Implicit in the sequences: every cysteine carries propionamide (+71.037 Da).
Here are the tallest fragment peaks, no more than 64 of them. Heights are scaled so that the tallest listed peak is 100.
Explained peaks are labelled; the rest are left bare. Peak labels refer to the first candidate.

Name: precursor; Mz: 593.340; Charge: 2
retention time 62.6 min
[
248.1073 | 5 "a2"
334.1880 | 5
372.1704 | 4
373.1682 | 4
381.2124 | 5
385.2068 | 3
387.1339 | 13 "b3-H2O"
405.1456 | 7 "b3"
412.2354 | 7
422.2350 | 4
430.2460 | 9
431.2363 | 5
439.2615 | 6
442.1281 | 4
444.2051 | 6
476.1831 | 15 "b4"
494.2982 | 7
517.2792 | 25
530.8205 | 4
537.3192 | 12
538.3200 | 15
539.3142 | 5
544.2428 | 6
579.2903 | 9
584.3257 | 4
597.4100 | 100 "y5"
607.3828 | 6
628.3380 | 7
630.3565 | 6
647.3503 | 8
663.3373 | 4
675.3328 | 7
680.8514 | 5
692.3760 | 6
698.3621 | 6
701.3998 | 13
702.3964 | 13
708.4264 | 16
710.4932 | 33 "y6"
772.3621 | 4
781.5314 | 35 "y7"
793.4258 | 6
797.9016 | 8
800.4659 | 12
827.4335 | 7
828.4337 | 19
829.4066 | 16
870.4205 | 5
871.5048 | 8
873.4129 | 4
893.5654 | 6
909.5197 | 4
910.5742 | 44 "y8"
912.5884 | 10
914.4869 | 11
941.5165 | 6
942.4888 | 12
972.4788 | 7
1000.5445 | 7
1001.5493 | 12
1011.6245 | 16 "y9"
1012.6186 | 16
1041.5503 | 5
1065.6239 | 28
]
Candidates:
1. CTEALPLLVR: very strong, 99%
Mods: only the fixed ones
Elemental formula: C52H92N14O15S
Backbone bonds with an ion: 5 of 9
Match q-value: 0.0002
Taxon: Homo sapiens
Neutral mass: 1184.665 Da
Cleavage: one end was not made by the enzyme
Order not fixed by the main ion series: P6-R10

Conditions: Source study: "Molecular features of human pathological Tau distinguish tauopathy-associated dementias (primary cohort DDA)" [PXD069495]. The specimen is from Homo sapiens. Sample conditions: material: cerebral cortex; clinical group: chronic traumatic encephalopathy; extract: sarkosyl-insoluble fraction. Digestion was done with trypsin. MS instrument: timsTOF Pro.